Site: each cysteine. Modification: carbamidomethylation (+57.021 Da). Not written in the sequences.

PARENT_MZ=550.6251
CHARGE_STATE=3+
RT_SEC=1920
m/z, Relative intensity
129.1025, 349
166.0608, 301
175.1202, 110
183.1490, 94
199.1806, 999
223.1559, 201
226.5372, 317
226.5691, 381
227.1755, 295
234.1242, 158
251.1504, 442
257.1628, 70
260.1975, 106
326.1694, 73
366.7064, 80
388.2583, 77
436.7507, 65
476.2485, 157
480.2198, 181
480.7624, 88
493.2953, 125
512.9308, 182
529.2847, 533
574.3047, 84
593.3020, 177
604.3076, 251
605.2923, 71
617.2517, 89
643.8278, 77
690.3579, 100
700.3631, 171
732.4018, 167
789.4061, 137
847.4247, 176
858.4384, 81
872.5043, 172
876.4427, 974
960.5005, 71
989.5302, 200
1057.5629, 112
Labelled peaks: 175.12: y1 +R, 476.25: y4 +ATE, 604.31: y5 +Q, 732.40: y6 +K, 366.71: y6++, 847.42: y7 +D, 960.50: y8 +L, 480.76: y8++, 1057.56: y9 +P, 529.28: y9++, 643.83: y11++ +ND, 700.36: y12++ +I, 512.93: y13+++ +H, 251.15: b2 +IH, 593.30: b5 +IND, 690.36: b6 +P, 223.16: a2, 326.17: internal DPL, 480.22: internal HIND
Likeliest peptide: IHINDPLDKQATER - 99%
Mods: none | Calculated monoisotopic mass: 1648.8533 Da | Precursor error: +0.1 ppm | Share of listed intensity explained: 39% | Bonds covered: 10 of 13 | Protein: 3-phosphoglycerate dehydrogenase (ENT72_04320, A0A172T2Z7) | Protein positions: 3-16 | Neutral mass: 1648.853 Da | Order not shown by the fragments: N4-D5, A11-E13

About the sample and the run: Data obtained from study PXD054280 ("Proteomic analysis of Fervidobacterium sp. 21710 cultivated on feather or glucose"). Proteins extracted by bead-beating, short SDS-PAGE migration, single band excised, cysteines alkylated, trypsin digestion; peptides analysed on Orbitrap Exploris 480 in data-dependent mode; spectral counting. Protein digestion was performed with trypsin. The mass spectrometer used for acquisition was Orbitrap Exploris 480.